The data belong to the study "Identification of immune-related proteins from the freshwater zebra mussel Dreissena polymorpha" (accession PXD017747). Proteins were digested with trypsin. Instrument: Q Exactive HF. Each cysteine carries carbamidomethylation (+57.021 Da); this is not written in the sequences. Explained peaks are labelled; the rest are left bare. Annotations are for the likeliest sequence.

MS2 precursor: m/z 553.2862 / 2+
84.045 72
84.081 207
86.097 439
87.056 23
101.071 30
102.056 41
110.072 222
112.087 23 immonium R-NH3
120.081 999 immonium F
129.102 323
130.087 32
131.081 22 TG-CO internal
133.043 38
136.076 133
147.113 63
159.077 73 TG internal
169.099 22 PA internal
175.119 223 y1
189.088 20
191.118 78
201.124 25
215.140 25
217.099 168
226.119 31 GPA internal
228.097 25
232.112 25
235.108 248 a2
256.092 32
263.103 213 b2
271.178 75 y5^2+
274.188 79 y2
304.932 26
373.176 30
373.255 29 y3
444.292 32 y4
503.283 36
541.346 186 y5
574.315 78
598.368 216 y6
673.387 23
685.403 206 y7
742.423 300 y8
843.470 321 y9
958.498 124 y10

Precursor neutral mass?
Take the m/z, subtract 1.00728, multiply what remains by 2, and you get 1104.558 Da.

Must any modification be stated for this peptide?
Nope.

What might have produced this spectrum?
FDTGSGPAVVR
Chance of being right: 0.99